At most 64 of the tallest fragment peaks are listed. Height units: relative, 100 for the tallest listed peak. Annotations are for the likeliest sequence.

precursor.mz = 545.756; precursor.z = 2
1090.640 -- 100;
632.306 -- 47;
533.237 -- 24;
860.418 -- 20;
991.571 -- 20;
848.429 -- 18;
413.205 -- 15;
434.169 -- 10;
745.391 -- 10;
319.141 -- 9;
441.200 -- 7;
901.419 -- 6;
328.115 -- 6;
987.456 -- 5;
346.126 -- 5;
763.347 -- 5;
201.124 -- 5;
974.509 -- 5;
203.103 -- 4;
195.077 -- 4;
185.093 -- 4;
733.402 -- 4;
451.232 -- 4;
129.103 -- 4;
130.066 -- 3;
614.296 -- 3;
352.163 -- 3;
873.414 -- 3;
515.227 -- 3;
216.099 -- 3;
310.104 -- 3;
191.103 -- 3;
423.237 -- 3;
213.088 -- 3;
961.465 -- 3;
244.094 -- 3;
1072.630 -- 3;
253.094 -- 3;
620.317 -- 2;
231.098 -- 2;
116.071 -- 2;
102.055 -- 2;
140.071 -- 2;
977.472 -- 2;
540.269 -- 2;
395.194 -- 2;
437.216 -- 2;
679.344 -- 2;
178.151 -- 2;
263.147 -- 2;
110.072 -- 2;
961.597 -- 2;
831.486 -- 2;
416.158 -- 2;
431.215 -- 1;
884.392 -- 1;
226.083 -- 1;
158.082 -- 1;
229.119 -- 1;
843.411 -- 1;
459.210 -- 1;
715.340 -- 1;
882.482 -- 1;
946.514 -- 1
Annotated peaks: 319.14 [y2]; 434.17 [y3]; 533.24 [y4]; 632.31 [y5]; 745.39 [y6]; 860.42 [y7]; 961.47 [y8]; 231.10 [b2]; 346.13 [b3]; 459.21 [b4]; 416.16 [y3-18]; 515.23 [y4-18]; 614.30 [y5-18]; 213.09 [b2-18]; 328.12 [b3-18]; 441.20 [b4-18]; 540.27 [b5-18]; 102.06 [a1]; 203.10 [a2]; 431.22 [a4]; 352.16 [int VDH]; 451.23 [int VVDH]; 110.07 [H immonium]
First choice: ETDIVVDHY
Probability correct: 99%
Explained intensity: 41%; Cleavages seen: 7 of 8; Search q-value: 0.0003; Measured neutral mass: 1089.497 Da; Residues whose order the peaks leave open: H8-Y9
Probably mixed in: NEDLRSWTA, 2+, precursor 546.26. Ions: 191.10 [y2]; 244.09 [b2]; 620.32 [y5]; 715.34 [b6]; 733.40 [y6]; 848.43 [y7]; 901.42 [b7]; 977.47 [y8]

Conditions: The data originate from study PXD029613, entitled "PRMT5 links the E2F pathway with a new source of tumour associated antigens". Material from Homo sapiens was analysed. HLA class I complexes immunoprecipitated with W6/32 antibody, eluted with acetic acid, peptides separated on ProSwift RP-1S into two pooled fractions (even/odd), label-free, Orbitrap Fusion Lumos. Sample details: strain: HCT116; material: colon cancer cells. The peptides under study were measured in the absence of a protease digestion step. Acquisition instrument: Orbitrap Fusion Lumos.